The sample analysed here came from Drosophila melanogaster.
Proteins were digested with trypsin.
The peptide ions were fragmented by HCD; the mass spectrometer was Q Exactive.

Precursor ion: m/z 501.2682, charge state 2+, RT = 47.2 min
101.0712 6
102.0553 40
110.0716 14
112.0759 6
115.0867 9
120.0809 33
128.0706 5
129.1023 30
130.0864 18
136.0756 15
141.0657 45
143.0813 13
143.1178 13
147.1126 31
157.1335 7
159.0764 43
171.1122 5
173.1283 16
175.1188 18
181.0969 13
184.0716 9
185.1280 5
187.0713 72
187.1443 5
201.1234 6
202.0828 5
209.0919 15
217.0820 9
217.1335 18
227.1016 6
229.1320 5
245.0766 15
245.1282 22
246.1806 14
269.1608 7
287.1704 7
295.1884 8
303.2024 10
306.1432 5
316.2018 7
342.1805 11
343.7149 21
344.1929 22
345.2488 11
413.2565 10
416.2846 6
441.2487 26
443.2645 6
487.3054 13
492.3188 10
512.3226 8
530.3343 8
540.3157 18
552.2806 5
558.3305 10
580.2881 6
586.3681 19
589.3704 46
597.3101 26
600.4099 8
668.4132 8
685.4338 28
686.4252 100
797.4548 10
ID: ADEPPFVVK - almost certain, 99%
Mods: none | Calculated monoisotopic mass: 1000.5229 Da | Precursor mass error: -1.1 ppm | Share of listed intensity explained: 51% | Protein's organism: Drosophila melanogaster | Precursor neutral mass: 1000.522 Da | Stretches of unproven order: A1-D2
Interpreted peaks:
y1	147.1126
y2	246.1806
y3	345.2488
y4	492.3188
y5	589.3704
y5²⁺	295.1884
y6	686.4252
y6²⁺	343.7149
b2	187.0713
y1-H2O	129.1023
y1-NH3	130.0864
y7-H2O	797.4548
a2	159.0764
PPF internal	342.1805
PPFV internal	441.2487
PFVV internal	443.2645
PPFVV internal	540.3157
E immonium	102.0553
F immonium	120.0809